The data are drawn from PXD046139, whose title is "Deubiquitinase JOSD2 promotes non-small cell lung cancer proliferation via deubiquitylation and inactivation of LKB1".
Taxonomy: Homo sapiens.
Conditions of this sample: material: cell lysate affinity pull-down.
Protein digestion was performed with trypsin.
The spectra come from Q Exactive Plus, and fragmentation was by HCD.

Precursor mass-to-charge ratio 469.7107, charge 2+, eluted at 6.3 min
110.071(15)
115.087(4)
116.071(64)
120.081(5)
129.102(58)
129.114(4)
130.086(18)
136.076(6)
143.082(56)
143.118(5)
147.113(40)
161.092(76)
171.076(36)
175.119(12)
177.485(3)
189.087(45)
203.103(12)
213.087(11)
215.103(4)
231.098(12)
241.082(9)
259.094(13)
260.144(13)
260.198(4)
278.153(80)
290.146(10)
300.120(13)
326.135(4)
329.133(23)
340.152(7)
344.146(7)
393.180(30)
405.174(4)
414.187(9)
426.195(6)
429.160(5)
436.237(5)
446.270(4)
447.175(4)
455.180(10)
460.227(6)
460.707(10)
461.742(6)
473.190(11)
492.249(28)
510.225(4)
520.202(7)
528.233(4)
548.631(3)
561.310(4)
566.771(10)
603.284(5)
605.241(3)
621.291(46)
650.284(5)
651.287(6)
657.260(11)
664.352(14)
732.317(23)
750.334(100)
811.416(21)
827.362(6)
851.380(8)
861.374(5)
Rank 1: STEEVDMK
Assignment confidence: confident
Formula: C37H63N9O17S
Theoretical neutral mass: 937.4063 Da
Share of listed intensity explained: 67%
Bond coverage: 7 of 7
Observed mass: 937.407 Da
Peak identities: y6 (750.334); y2 (278.153); a2 (161.092); y1-H2O (129.102); y5 (621.291); b2 (189.087); y1 (147.113); b2-H2O (171.076); y3 (393.180); y4 (492.249); y6-H2O (732.317); y1-NH3 (130.086); int EE (259.094); y2-H2O (260.144); b3-H2O (300.120); int TE-CO (203.103); int TE (231.098); int EEVD (473.190); int TE-H2O (213.087); p-H2O^2+ (460.707); int EE-H2O (241.082); y7 (851.380); int EVD (344.146); y7^2+ (426.195); b4-H2O (429.160); y5-H2O (603.284); b5-H2O (528.233); int EVD-H2O (326.135); int VD (215.103); b4 (447.175)